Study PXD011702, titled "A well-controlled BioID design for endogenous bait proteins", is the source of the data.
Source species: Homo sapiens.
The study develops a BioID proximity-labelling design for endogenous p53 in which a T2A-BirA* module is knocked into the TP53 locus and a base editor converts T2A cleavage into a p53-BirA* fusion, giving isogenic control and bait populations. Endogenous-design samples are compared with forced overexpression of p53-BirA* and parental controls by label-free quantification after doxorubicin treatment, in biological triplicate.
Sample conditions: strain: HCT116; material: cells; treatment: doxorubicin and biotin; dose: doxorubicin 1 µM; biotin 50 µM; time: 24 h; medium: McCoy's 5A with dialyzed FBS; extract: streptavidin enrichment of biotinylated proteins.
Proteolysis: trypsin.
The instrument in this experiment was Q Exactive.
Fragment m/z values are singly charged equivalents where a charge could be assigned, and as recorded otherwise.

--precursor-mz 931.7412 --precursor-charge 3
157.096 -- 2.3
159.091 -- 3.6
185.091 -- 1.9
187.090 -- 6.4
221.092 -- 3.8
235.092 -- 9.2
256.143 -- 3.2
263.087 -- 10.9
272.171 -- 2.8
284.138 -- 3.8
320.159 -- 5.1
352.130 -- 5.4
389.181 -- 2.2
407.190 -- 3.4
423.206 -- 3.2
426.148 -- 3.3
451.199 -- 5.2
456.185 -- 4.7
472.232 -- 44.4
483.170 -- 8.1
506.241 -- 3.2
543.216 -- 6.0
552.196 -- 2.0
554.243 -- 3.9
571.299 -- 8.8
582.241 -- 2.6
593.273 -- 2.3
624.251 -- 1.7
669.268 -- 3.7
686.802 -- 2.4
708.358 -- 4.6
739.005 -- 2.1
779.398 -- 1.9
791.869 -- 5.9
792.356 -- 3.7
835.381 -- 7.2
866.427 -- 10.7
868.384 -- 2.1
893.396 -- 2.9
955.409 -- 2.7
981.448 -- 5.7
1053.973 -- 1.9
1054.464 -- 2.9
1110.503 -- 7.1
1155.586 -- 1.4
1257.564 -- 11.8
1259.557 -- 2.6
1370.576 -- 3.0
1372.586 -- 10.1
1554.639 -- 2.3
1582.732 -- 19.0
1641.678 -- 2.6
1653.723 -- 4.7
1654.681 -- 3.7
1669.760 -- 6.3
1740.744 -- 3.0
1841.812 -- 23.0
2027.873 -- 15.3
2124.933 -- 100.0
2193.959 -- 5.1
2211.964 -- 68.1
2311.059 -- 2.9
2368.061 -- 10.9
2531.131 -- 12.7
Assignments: 272.17 = y2, 472.23 = y4, 571.30 = y5, 708.36 = y6, 779.40 = y7, 866.43 = y8, 981.45 = y9, 1110.50 = y10, 1257.56 = y11, 1372.59 = y12, 686.80 = y12++, 1582.73 = y14, 791.87 = y14++, 1669.76 = y15, 835.38 = y15++, 1841.81 = y17, 2027.87 = y18, 2124.93 = y19, 2211.96 = y20, 2311.06 = y21, 2368.06 = y22, 2531.13 = y23, 263.09 = b2, 426.15 = b3, 483.17 = b4, 582.24 = b5, 669.27 = b6, 1053.97 = y19-H2O++, 1054.46 = y19-NH3++, 2193.96 = y20-H2O, 235.09 = a2, 554.24 = a5, 157.10 = internal GV, 185.09 = internal SP, 221.09 = internal YG, 256.14 = internal PW-CO, 284.14 = internal PW, 320.16 = internal YGV, 352.13 = internal MYG, 407.19 = internal YGVS, 451.20 = internal MYGV, 456.19 = internal PWGD, 543.22 = internal PWGDS, 159.09 = imm. W
What it could be:
#1 MMYGVSPWGDSPIDFEDSAHVPCPR, secure
PTMs: none
Elemental formula: C123H177N31O38S3
Calculated monoisotopic mass: 2792.2033 Da
Explained intensity: 89%
Bonds covered: 19 of 24
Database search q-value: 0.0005
Organism: Homo sapiens
Precursor neutral mass: 2792.202 Da
Stretches of unproven order: G9-D10, P12-I13, P22-C23, P24-R25